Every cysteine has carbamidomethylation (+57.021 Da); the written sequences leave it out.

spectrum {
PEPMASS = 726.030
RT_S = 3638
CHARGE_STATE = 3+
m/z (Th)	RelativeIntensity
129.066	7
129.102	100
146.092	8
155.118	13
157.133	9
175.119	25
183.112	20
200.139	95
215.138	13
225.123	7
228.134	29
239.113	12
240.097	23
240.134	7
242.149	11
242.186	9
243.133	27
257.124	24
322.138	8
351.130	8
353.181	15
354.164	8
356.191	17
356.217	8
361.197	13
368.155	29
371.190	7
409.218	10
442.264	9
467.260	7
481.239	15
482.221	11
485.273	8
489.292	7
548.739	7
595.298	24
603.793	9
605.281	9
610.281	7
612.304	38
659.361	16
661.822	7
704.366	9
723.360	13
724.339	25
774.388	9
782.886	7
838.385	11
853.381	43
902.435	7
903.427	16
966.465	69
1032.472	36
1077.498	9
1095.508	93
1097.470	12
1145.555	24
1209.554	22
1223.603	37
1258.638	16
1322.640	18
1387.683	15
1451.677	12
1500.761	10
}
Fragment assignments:
y(1) +R	175.119
y(2) +W	361.197
y(3) +K	489.292
y(5) +SM[Oxidation]	723.360
y(6) +D	838.385
y(8)^2 +EE	548.739
y(9) +L	1209.554
y(9)^2	605.281
y(10) +L	1322.640
y(10)^2	661.822
y(11) +E	1451.677
y(12)^2 +L	782.886
b(2) +NL	228.134
b(3) +Q	356.191
b(5) +QQ	612.304
y(5)-64	659.361
y(5)-18^2	353.181
y(6)-64	774.388
y(7)-64	903.427
y(8)-64	1032.472
y(9)-64	1145.555
y(10)-64	1258.638
y(11)-64	1387.683
y(12)-64	1500.761
y(14)-17^2	902.435
y(15)-17^2	966.465
a(2)	200.139
LEL internal	356.217
QLE internal	371.190
Best candidate: NLQQQLELLEEDSM[Oxidation]KWR
Posterior probability: 99%
Calculated monoisotopic mass: 2175.0630 Da; Intensity explained: 46%; Backbone bonds with an ion: 12 of 16; From protein: Coiled-coil domain-containing protein 141 (CCDC141, Q6ZP82); Residues: 867-883; Protein's organism: Homo sapiens; Measured neutral mass: 2175.068 Da

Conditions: Taxon: Homo sapiens. Sample conditions: clinical group: histologically normal; time: fetal; material: heart; extract: basic reversed-phase peptide fractionation; method: basic reversed-phase fractionation, LTQ Orbitrap Elite; fraction: 02. Digestion: trypsin. Fragmentation was carried out by HCD.